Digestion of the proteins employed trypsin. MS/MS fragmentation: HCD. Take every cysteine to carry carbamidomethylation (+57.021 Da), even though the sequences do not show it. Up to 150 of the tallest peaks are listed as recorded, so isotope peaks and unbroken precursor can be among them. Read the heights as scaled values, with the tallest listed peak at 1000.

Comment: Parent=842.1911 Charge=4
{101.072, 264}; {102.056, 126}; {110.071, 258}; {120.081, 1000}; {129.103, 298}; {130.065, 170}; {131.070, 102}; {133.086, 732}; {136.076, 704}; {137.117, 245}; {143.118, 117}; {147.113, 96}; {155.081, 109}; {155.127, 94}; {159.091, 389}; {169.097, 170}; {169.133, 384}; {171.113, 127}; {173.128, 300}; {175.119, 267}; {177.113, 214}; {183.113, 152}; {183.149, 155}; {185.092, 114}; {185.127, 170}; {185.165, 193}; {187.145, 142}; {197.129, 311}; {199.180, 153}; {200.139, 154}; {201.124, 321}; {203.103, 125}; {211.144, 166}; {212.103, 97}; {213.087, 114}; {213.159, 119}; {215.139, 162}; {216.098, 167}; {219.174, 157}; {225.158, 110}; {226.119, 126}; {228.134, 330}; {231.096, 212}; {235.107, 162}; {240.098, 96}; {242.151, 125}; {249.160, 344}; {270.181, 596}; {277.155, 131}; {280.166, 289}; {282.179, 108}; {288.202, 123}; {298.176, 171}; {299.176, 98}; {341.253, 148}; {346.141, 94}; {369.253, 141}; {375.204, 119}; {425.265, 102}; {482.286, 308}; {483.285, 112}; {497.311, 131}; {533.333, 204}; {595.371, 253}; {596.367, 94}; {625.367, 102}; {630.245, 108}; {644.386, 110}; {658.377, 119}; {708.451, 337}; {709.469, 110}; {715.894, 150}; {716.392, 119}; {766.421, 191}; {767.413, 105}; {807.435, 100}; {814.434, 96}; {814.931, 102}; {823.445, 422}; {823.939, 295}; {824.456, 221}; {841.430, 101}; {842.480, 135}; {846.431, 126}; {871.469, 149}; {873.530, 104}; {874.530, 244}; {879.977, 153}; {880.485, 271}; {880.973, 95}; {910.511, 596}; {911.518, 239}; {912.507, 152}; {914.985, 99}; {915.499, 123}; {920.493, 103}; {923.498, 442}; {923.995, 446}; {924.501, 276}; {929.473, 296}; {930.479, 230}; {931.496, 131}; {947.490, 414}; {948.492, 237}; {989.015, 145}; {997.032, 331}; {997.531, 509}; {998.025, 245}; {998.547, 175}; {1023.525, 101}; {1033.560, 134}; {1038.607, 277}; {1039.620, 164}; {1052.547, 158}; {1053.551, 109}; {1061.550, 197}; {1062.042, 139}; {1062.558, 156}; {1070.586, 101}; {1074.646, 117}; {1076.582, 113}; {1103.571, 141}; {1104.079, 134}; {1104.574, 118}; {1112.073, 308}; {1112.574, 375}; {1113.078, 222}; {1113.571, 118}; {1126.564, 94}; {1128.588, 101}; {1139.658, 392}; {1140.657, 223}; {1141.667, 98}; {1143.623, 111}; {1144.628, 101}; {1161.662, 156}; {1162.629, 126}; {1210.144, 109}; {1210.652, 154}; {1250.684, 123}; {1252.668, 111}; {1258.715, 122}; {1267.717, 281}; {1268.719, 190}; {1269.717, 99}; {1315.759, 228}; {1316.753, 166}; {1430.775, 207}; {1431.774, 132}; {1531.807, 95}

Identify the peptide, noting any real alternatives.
{"VGLVQFSDTPVTEFSLNTYQTKSDILGHLR": "99%"}

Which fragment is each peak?
imm(Q) at 101.07, imm(E) at 102.06, imm(H) at 110.07, imm(F) at 120.08, a2 at 129.10, imm(Y) at 136.08, internal-GL-CO at 143.12, internal-PV-CO at 169.13, internal-GL at 171.11, internal-VT-CO at 173.13, y1 at 175.12, internal-VT-H2O at 183.11, internal-LV-CO at 185.17, internal-PV at 197.13, internal-VQ-CO at 200.14, internal-VT at 201.12, internal-LV at 213.16, internal-NT at 216.10, internal-VQ at 228.13, internal-FS at 235.11, b3 at 270.18, internal-TPV-H2O at 280.17, y2 at 288.20, internal-TPV at 298.18, a4 at 341.25, b4 at 369.25, internal-VQF at 375.20, y3 at 425.27, y4 at 482.29, y4 M+1 at 483.29, b5 at 497.31, y5 at 595.37, y11-H2O²⁺ at 625.37, b6 at 644.39, y6 at 708.45, y12²⁺ at 715.89, y12²⁺ M+1 at 716.39, y13²⁺ at 766.42, y14-H2O²⁺ at 814.43, y14-H2O²⁺ M+1 at 814.93, y14²⁺ at 823.45, b8 at 846.43, y15-NH3²⁺ at 871.47, y15²⁺ at 879.98, y15²⁺ M+1 at 880.49, y8 at 910.51, y8 M+1 at 911.52, y16-NH3²⁺ at 914.99, y16²⁺ at 923.50, y16²⁺ M+1 at 924.00, y16²⁺ M+2 at 924.50, b9-H2O at 929.47, b9-H2O M+1 at 930.48, b9 at 947.49, b9 M+1 at 948.49, y17²⁺ at 997.03, y17²⁺ M+1 at 997.53, y17²⁺ M+2 at 998.03, y9 at 1038.61, y18-H2O²⁺ at 1052.55, y18²⁺ at 1061.55, y18²⁺ M+1 at 1062.04, y19-NH3²⁺ at 1103.57, y19-NH3²⁺ M+1 at 1104.08, y19-NH3²⁺ M+2 at 1104.57, y19²⁺ at 1112.07, y19²⁺ M+1 at 1112.57, y19²⁺ M+2 at 1113.08, y19²⁺ M+3 at 1113.57, b11-NH3 at 1126.56, y10 at 1139.66, y10 M+1 at 1140.66, y10 M+2 at 1141.67, b11 at 1143.62, b11 M+1 at 1144.63, y21²⁺ at 1210.14, y21²⁺ M+1 at 1210.65, y11-NH3 at 1250.68, y11 at 1267.72, y11 M+1 at 1268.72, y11 M+2 at 1269.72, y12 at 1430.78, y12 M+1 at 1431.77, y13 at 1531.81

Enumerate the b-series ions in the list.
b3, b4, b5, b6, b8, b9 and b11.

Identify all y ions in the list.
y1, y2, y3, y4, y5, y6, y8, y9, y10, y11, y12, y13, y14, y15, y16, y17, y18, y19 and y21.